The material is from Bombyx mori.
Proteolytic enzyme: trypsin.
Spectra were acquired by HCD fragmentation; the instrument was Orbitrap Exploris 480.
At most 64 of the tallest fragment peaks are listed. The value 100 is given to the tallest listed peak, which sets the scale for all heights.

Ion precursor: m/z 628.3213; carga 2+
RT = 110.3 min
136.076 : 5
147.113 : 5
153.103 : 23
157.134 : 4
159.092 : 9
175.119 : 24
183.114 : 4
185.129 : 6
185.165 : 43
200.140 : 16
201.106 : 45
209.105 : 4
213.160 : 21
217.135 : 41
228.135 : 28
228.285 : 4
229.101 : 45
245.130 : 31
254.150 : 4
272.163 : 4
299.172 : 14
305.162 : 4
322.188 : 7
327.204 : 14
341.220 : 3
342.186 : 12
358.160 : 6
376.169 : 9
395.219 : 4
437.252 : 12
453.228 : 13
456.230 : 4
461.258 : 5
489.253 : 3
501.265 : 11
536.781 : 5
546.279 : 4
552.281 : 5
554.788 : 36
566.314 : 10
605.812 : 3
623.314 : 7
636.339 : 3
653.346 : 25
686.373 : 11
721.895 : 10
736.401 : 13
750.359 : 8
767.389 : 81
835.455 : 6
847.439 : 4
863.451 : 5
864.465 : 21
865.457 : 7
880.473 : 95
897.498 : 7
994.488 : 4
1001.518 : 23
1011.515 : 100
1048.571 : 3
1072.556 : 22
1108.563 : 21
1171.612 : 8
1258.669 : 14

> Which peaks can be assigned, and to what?
175.12 = y1 +R, 322.19 = y2 +F, 453.23 = y3 +M, 566.31 = y4 +L, 653.35 = y5 +S, 767.39 = y6 +N, 880.47 = y7 +L, 1011.52 = y8 +M, 1108.56 = y9 +P, 554.79 = y9++, 245.13 = b2 +FP, 376.17 = b3 +M, 489.25 = b4 +L, 305.16 = y2-NH3, 750.36 = y6-NH3, 863.45 = y7-NH3, 994.49 = y8-NH3, 546.28 = y9-NH3++, 358.16 = b3-H2O, 217.14 = a2, 461.26 = a4, 200.14 = internal LN-CO, 201.11 = internal PM-CO, 228.14 = internal LN, 229.10 = internal PM, 342.19 = internal PML, 456.23 = internal PMLN

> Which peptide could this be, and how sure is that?
FPMLNSLMFR
Assignment confidence: secure, 99%
Likely interfering peptide: VLNLALSVAHQLADVYR, charge 3, m/z 628.03; its peaks: 213.16 = b2, 327.20 = b3, 437.25 = y3, 552.28 = y4, 623.31 = y5, 736.40 = y6, 864.47 = y7, 1001.52 = y8, 1072.56 = y9